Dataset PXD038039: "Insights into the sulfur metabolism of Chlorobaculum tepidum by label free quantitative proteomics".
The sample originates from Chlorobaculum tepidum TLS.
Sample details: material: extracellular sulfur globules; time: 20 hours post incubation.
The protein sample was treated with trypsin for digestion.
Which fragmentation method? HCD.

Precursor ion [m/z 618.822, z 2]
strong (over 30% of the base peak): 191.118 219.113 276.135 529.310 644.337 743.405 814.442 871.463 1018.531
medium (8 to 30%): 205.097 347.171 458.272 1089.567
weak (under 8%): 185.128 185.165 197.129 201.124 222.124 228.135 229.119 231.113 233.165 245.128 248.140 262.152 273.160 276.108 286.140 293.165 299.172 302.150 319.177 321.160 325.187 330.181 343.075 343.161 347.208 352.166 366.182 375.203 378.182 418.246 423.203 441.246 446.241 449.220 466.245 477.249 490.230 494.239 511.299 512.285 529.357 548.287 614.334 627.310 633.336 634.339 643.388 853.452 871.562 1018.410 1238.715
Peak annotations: 871.463 (y9) | 529.310 (y5) | 644.337 (y6) | 743.405 (y7) | 1018.531 (y10) | 219.113 (b2) | 191.118 (a2) | 276.135 (AFG internal) | 814.442 (y8) | 458.272 (y4) | 205.097 (FG internal) | 347.171 (AFGA internal) | 1089.567 (y11) | 441.246 (y4-NH3) | 466.245 (a5) | 494.239 (b5) | 512.285 (y5-NH3) | 423.203 (b4) | 262.152 (y2) | 228.135 (GAV internal) | 375.203 (FGAV internal) | 286.140 (AVD internal) | 366.182 (b3) | 627.310 (y6-NH3) | 343.161 (GAVD internal) | 197.129 (PV internal) | 511.299 (y5-H2O) | 853.452 (y9-H2O)
First choice: FAFGAVDAPVSR
Confidence in the match: 0.99
Theoretical neutral mass: 1235.6299 Da
Matched intensity: 87%
Source protein: Muramoyltetrapeptide carboxypeptidase, putative (CT2236, Q8KAC7)
Location: 304-315
Organism: Chlorobaculum tepidum
Order not shown by the fragments: P9-V10, S11-R12